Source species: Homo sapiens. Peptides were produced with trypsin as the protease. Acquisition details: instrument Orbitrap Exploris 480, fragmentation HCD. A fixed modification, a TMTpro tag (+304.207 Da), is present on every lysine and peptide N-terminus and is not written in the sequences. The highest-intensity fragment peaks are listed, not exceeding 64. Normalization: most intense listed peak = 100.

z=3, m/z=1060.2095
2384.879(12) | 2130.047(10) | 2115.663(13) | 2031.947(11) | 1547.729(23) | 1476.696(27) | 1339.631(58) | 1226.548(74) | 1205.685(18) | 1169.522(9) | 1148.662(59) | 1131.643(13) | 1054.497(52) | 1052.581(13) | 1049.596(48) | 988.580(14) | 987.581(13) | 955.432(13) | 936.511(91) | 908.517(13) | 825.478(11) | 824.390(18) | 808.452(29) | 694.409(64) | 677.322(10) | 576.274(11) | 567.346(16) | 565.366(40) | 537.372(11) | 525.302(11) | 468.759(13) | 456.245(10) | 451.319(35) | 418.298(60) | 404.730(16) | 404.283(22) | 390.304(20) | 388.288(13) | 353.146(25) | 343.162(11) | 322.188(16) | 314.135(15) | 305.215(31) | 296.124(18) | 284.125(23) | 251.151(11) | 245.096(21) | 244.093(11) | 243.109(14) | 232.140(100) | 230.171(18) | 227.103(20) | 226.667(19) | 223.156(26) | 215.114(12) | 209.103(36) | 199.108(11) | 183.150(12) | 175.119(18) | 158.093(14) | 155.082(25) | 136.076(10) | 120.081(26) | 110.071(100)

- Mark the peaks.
  110.071,immonium H
120.081,immonium F
155.082,internal GP
158.093,y(1)-NH3+
175.119,y(1)+
199.108,internal PE-CO
209.103,internal AH
215.114,y(2)-NH3+
223.156,internal HI-CO
227.103,internal PE
232.140,y(2)+
243.109,internal NQ
244.093,internal EN
251.151,internal HI
284.125,internal GPE
296.124,internal PES-H2O
305.215,whole tag
314.135,internal PES
322.188,internal IAH
390.304,a(1)+
418.298,b(1)+
537.372,a(2)+
565.366,b(2)+
576.274,y(6)+
677.322,y(7)+
694.409,b(3)+
808.452,b(4)+
824.390,y(8)+
908.517,a(5)+
936.511,b(5)+
955.432,y(9)+
1049.596,b(6)+
1054.497,y(10)+
1131.643,b(7)-NH3+
1148.662,b(7)+
1169.522,y(11)+
1205.685,b(8)+
1226.548,y(12)+
1339.631,y(13)+
1476.696,y(14)+
1547.729,y(15)+
2130.047,y(21)+

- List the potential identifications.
  LFENQLVGPESIAHIGDVMFTGTADGR
Certainty: 0.99